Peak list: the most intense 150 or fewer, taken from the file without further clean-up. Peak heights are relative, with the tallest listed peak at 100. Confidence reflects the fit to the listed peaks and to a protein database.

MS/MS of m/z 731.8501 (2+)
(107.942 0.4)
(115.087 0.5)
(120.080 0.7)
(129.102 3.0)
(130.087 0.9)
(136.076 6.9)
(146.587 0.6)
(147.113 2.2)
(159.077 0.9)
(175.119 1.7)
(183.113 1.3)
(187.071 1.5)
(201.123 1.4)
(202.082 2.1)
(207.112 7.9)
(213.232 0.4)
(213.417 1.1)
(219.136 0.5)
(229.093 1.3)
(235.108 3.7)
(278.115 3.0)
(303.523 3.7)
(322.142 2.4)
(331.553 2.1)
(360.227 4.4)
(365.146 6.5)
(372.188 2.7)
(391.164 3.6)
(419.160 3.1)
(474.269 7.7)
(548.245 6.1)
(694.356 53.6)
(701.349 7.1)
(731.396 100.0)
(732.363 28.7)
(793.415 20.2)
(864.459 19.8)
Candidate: AYSNYAVGYNNVK
How sure: almost certain
Modifications: none
Formula: C66H95N17O21
Theoretical neutral mass: 1461.6888 Da
Mass error: -2.2 ppm
Matched intensity: 47%
Bonds covered: 8 of 12
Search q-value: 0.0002
Neutral mass: 1461.686 Da
Residues whose order the peaks leave open: A1-Y2, N4-Y5, G8-Y9, N11-V12
Peak labels: 694.356 -> y6, 793.415 -> y7, 864.459 -> y8, 207.112 -> a2, 474.269 -> y4, 136.076 -> immonium Y, 365.146 -> internal-YSN, 360.227 -> y3, 235.108 -> b2, 419.160 -> b4-NH3, 129.102 -> y1-H2O, 278.115 -> internal-NY, 322.142 -> b3, 147.113 -> y1, 202.082 -> internal-SN, 229.093 -> internal-NN, 130.087 -> y1-NH3

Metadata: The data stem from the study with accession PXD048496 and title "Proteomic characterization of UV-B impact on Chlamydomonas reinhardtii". The analysed material came from Chlamydomonas reinhardtii. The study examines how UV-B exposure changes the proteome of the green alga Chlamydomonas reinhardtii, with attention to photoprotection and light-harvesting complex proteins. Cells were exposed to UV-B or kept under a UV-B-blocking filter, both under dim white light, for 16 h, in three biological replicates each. Sample conditions: material: cells, membrane-enriched pellet; treatment: UV-B; time: 16 h; medium: High Salt Medium. Digested with trypsin. Instrument for these spectra: Q Exactive HF.